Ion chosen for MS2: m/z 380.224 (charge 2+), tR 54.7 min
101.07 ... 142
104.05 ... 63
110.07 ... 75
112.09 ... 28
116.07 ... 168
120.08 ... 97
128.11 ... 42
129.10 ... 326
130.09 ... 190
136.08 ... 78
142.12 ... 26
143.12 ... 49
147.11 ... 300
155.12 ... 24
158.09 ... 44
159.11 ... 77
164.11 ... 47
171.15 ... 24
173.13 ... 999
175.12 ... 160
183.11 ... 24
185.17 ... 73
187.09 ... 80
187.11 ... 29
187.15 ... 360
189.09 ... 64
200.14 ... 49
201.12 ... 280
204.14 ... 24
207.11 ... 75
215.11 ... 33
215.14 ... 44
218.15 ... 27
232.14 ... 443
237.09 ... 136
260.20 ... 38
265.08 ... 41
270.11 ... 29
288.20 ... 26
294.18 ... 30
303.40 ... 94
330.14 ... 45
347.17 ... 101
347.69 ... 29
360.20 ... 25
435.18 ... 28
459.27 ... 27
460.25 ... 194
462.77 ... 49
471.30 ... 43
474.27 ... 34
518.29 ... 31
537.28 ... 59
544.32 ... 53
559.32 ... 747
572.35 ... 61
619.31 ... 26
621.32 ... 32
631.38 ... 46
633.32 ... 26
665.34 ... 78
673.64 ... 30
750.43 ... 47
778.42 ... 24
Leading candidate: TVVIDGR
ID confidence: 99%
Calculated mass: 758.4287 Da
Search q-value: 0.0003
Protein: Large ribosomal subunit protein uL13 (RpL13A, Q9VNE9)
Position in protein: 8-14
Species: Drosophila melanogaster
Ion assignments:
imm. R-NH3 112.09
y1-NH3 158.09
a2 173.13
y1 175.12
b2-H2O 183.11
b2 201.12
y2-NH3 215.11
y2 232.14
y3-NH3 330.14
y3 347.17
y4 460.25
y5 559.32

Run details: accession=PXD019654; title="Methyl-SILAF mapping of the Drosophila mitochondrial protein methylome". This sample is of Drosophila melanogaster origin. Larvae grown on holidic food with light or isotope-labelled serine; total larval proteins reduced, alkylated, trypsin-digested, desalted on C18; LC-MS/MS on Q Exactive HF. Peptides were generated by digestion with trypsin. Method used for fragmentation: HCD.